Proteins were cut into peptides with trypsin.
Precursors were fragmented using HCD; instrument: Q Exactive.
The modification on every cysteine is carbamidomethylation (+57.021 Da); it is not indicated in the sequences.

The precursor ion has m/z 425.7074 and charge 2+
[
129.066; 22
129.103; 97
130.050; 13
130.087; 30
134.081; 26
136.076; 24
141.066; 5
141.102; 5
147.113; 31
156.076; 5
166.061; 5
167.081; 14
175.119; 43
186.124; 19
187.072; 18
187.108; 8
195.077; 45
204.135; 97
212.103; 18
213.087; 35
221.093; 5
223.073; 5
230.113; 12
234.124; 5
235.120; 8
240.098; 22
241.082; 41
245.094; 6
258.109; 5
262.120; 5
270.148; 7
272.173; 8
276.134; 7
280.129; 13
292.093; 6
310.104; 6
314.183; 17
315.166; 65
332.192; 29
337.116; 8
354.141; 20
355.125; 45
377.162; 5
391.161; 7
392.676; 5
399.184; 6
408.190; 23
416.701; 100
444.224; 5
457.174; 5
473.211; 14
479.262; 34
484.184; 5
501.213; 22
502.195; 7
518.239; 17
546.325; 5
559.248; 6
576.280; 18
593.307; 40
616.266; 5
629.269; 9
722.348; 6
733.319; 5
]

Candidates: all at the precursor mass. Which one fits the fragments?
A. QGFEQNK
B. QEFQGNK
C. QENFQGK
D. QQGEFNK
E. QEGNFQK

Candidate C: QENFQGK.

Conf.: 99%
Identified fragments:
147.113 y(1)+
204.135 y(2)+
332.192 y(3)+
479.262 y(4)+
593.307 y(5)+
722.348 y(6)+
258.109 b(2)+
129.103 y(1)-H2O+
130.087 y(1)-NH3+
186.124 y(2)-H2O+
187.108 y(2)-NH3+
314.183 y(3)-H2O+
315.166 y(3)-NH3+
576.280 y(5)-NH3+
240.098 b(2)-H2O+
241.082 b(2)-NH3+
354.141 b(3)-H2O+
355.125 b(3)-NH3+
501.213 b(4)-H2O+
502.195 b(4)-NH3+
629.269 b(5)-H2O+
230.113 a(2)+
416.701 parent-H2O++
234.124 internal-NF-CO
262.120 internal-NF
276.134 internal-FQ
391.161 internal-ENF